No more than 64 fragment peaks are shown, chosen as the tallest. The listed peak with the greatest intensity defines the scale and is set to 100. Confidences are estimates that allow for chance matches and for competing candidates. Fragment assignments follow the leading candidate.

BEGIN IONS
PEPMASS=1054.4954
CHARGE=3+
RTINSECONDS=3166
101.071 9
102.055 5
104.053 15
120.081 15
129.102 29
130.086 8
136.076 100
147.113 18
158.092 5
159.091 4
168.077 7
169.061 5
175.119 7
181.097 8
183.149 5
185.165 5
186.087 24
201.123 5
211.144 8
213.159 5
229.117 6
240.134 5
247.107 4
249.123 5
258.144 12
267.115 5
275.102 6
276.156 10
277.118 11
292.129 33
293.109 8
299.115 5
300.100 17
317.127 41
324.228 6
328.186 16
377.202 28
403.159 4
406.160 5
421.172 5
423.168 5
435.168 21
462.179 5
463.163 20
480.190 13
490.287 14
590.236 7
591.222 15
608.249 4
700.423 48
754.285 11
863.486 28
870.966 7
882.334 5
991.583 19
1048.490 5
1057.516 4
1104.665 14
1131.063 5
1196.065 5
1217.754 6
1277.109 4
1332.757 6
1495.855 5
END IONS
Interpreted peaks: {"147.113": "y1+", "276.156": "y2+", "377.202": "y3+", "490.287": "y4+", "700.423": "y6+", "863.486": "y7+", "991.583": "y8+", "1104.665": "y9+", "1217.754": "y10+", "870.966": "y15++", "1057.516": "y18++", "1131.063": "y19++", "1277.109": "y21++", "129.102": "y1-H2O+", "130.086": "y1-NH3+", "258.144": "y2-H2O+", "1048.490": "precursor-H2O+++", "183.149": "int PL-CO", "201.123": "int DI-CO", "211.144": "int PL", "229.117": "int DI", "249.123": "int EF-CO", "277.118": "int EF", "292.129": "int YQ", "324.228": "int PLL", "403.159": "int QYE-H2O", "406.160": "int EFE", "421.172": "int QYE", "101.071": "imm Q", "102.055": "imm E", "104.053": "imm M", "120.081": "imm F", "136.076": "imm Y"}
Best match: M[+15.9949]GLYQYEFEEDGGMYDIIKYPLLTEK
Probability: 99%
Modified residues: oxidation on M1
Formula: C145H213N29O46S2
Calculated monoisotopic mass: 3160.4661 Da
Intensity explained: 62%
Backbone bonds with an ion: 13 of 25
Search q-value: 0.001
Stretches of unproven order: M1-Q5, Y6-E7, E9-D11, G12-D16, P21-L22

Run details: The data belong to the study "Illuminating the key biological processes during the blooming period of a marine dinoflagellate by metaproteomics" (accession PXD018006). Sample species: Prorocentrum donghaiense. Sample details: material: cells (field phytoplankton); setting: coastal sea, dinoflagellate bloom area; extract: tryptic peptides, high-pH reversed-phase fraction. Digestion of the proteins employed trypsin. Fragment spectra were generated by HCD and measured on Q Exactive HF.